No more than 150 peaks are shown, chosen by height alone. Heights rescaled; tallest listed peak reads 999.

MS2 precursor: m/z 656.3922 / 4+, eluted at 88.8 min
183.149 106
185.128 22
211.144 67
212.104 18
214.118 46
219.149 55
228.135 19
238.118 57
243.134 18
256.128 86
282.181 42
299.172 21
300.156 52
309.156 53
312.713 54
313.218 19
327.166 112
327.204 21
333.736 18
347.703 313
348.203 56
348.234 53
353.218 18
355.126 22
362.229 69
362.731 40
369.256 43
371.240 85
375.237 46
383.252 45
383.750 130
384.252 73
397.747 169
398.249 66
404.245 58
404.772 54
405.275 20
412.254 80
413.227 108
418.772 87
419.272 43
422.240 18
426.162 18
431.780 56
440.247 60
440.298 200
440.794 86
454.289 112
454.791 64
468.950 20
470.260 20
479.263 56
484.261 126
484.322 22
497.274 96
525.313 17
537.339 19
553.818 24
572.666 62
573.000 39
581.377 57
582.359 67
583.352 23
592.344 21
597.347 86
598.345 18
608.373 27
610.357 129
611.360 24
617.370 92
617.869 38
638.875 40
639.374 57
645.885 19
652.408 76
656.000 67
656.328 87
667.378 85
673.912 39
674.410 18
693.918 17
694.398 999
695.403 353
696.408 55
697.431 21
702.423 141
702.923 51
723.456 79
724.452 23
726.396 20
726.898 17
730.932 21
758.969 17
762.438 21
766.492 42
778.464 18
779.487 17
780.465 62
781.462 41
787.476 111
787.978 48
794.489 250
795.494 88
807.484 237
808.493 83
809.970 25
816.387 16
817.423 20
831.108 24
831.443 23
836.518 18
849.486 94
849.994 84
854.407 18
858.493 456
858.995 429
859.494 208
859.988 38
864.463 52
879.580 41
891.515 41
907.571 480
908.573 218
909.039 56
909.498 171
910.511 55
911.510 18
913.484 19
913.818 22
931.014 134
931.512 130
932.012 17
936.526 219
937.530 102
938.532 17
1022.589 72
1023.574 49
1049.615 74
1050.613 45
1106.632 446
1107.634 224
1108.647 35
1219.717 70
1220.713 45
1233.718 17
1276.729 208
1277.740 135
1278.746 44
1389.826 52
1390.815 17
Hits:
- KGGKPIAAALPGTALGIGLELPLATHR: favoured
- KGGKPIAAALPGTALGIGLEIPLATHR: outside chance
Precursor neutral mass: 2621.540 Da
What each peak is for the leading candidate: 183.149 PI-CO internal; 185.128 IA internal; 211.144 PI internal; 214.118 AAA internal; 228.135 GIG internal; 238.118 PGT-H2O internal; 243.134 LE internal; 256.128 PGT internal; 282.181 PIA internal; 300.156 GLE internal; 327.166 PGTA internal; 327.204 IAAA internal; 347.703 y6^2+; 348.203 y6^2+ M+1; 353.218 PIAA internal; 362.229 b8^2+; 362.731 b8^2+ M+1; 371.240 b4; 397.747 b9^2+; 398.249 b9^2+ M+1; 404.245 y7^2+; 413.227 y3; 454.289 b10^2+; 454.791 b10^2+ M+1; 484.261 y4; 497.274 PGTALG internal; 525.313 y9^2+; 537.339 PIAAAL internal; 553.818 y10^2+; 572.666 y17^3+; 573.000 y17^3+ M+1; 581.377 b6; 597.347 y5; 598.345 y5 M+1; 610.357 y11^2+; 617.370 b14^2+; 617.869 b14^2+ M+1; 638.875 y12^2+; 639.374 y12^2+ M+1; 652.408 b7; 673.912 b15^2+; 674.410 b15^2+ M+1; 694.398 y6; 695.403 y6 M+1; 696.408 y6 M+2; 702.423 b16^2+; 702.923 b16^2+ M+1; 723.456 b8; 730.932 y14^2+; 758.969 b17^2+; 766.492 a9; 778.464 b18-H2O^2+; 787.476 b18^2+; 787.978 b18^2+ M+1; 794.489 b9; 795.494 b9 M+1; 807.484 y7; 808.493 y7 M+1; 809.970 y16^2+; 849.486 y17-H2O^2+; 849.994 y17-H2O^2+ M+1; 858.493 y17^2+; 858.995 y17^2+ M+1; 859.494 y17^2+ M+2; 859.988 y17^2+ M+3; 879.580 a10; 907.571 b10; 908.573 b10 M+1; 936.526 y8; 937.530 y8 M+1; 938.532 y8 M+2; 1049.615 y9; 1050.613 y9 M+1; 1106.632 y10; 1107.634 y10 M+1; 1108.647 y10 M+2; 1219.717 y11; 1220.713 y11 M+1; 1276.729 y12; 1277.740 y12 M+1; 1278.746 y12 M+2; 1389.826 y13

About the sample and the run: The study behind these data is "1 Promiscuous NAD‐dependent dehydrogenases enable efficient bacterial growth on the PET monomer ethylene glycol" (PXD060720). This sample is of Paracoccus denitrificans SD1 origin. The protein sample was treated with trypsin for digestion. Fragmentation by HCD; spectra measured on Orbitrap Exploris 480.